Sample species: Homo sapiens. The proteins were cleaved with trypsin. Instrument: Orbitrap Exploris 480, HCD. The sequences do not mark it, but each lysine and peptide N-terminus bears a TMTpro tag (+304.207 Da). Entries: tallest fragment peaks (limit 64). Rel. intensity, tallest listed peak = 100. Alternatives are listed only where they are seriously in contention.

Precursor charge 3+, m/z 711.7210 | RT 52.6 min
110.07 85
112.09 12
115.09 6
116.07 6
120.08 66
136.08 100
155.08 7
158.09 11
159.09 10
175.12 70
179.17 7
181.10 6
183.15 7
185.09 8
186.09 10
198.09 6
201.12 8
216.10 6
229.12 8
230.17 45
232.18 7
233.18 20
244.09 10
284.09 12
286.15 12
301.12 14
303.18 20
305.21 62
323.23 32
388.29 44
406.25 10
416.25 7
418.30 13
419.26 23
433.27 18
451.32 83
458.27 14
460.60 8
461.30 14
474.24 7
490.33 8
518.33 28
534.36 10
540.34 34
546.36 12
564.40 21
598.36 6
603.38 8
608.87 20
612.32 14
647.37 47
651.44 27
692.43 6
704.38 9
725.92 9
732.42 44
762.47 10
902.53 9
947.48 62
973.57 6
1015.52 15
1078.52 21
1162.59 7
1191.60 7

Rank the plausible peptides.
NVEGQDMLYQSLK
Assignment confidence: confident, 99%

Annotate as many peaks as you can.
136.08: imm. Y, 301.12: internal GQD, 305.21: intact tag, 419.26: b1, 451.32: y1, 490.33: a2, 518.33: b2, 564.40: y2, 647.37: b3, 651.44: y3, 704.38: b4, 762.47: y4-NH3, 947.48: b6, 1078.52: b7, 1191.60: b8

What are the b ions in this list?
b1, b2, b3, b4, b6, b7 and b8.

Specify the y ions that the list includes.
y1, y2 and y3.